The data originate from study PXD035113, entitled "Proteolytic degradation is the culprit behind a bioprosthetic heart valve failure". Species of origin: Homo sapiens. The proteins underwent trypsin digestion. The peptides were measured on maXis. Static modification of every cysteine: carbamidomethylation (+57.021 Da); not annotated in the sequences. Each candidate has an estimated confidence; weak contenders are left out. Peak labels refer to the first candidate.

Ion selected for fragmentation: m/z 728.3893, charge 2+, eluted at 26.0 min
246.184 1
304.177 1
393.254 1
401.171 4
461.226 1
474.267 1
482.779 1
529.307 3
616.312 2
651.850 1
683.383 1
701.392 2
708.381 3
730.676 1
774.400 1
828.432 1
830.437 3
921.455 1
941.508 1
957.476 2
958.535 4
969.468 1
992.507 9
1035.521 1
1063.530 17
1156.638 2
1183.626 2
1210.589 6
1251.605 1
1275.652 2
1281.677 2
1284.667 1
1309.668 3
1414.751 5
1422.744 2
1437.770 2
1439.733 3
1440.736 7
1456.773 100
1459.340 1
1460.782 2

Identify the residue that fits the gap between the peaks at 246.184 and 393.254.
The separation is 147.070, consistent with phenylalanine (F) at residue mass 147.068.

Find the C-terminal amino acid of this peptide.
Lysine, i.e. K.

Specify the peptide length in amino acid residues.
Peptide length = 13 residues.

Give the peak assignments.
mz,ion
246.184,y2 +VK
393.254,y3 +F
304.177,b2 +FR
616.312,b5 +QPS
774.400,b7 +SA
921.455,b8 +F
461.226,b8^2
992.507,b9 +A
1063.530,b10 +A
1210.589,b11 +F
1309.668,b12 +V
1281.677,a12

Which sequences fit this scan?
FRQPSSAFAAFVK, very high